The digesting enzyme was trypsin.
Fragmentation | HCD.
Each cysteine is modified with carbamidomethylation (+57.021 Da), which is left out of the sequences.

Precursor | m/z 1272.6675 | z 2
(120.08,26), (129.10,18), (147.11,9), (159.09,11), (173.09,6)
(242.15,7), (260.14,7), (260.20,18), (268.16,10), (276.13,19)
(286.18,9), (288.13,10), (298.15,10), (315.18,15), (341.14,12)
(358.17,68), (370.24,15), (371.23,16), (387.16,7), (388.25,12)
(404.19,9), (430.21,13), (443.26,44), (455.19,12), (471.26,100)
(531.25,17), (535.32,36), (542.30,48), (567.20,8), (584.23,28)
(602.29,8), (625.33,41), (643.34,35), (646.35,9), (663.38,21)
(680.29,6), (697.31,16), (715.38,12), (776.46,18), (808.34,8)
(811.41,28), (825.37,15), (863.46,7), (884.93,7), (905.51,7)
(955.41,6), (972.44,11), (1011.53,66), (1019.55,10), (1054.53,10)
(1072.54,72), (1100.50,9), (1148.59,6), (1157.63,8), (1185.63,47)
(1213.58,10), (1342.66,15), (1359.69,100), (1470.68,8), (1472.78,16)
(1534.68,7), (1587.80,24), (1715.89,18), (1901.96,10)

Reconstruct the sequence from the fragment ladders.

A precursor at m/z 1272.6675 with charge 2+ means a neutral mass of 2543.320 Da.

Take water plus a proton (19.018) as the start and read the y series from the C-terminus:
y1 147.11: +128.09 = K
y2 260.20: +113.09 = L/I
y3 388.25: +128.05 = Q
y4 535.32: +147.07 = F
y5 663.38: +128.06 = Q
y6 776.46: +113.08 = L/I
y7 905.51: +129.05 = E
y8 1019.55: +114.04 = N
y9 1148.59: +129.04 = E
y11 1359.69: +211.10 = a gap that fits N + P (order open)
y12 1472.78: +113.09 = L/I
y13 1587.80: +115.02 = D
y14 1715.89: +128.09 = K
y15 1901.96: +186.07 = W
Whole peptide (MH+) minus the last y ion: 642.37 = an unread stretch

b series (read from the N-terminus; start 1.007, a proton):
b ion 358.17: +357.16 = an unread stretch
b ion 471.26: +113.09 = L/I
b ion 542.30: +71.04 = A
b ion 643.34: +101.04 = T
b ion 1072.54: +429.20 = an unread stretch
b ion 1185.63: +113.09 = L/I

So far the sequence reads <357.16>LATWKDL<211.10>ENELQFQLK, with masses in place of the unread parts. Mass does not tell L from I, so L stands for either.

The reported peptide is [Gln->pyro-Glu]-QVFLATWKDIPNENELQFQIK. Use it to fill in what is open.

[Gln->pyro-Glu]-QVF accounts for the 357.16 gap (calc. 357.169).
PN accounts for the 211.10 gap (calc. 211.096).
Total: 2543.306 Da calculated, 2543.320 Da from the precursor.

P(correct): 0.99
Fragment matches: 120.08 immonium F; 129.10 y1-H2O; 147.11 y1; 159.09 immonium W; 173.09 int. AT; 242.15 int. LQ; 260.14 int. TW-CO; 260.20 y2; 268.16 int. LAT-H2O; 276.13 int. QF; 286.18 int. LAT; 288.13 int. TW; 315.18 int. WK; 341.14 b3-NH3; 358.17 b3; 370.24 y3-H2O; 371.23 y3-NH3; 388.25 y3; 404.19 int. QFQ; 430.21 int. WKD; 443.26 a4; 455.19 int. PNEN; 471.26 b4; 531.25 int. TWKD; 535.32 y4; 542.30 b5; 584.23 int. PNENE; 625.33 b6-H2O; 643.34 b6; 646.35 y5-NH3; 663.38 y5; 697.31 int. PNENEL; 776.46 y6; 811.41 b7-H2O; 884.93 b15^2; 905.51 y7; 1019.55 y8; 1054.53 b9-H2O; 1072.54 b9; 1148.59 y9; 1157.63 a10; 1185.63 b10; 1342.66 y11-NH3; 1359.69 y11; 1472.78 y12; 1587.80 y13; 1715.89 y14; 1901.96 y15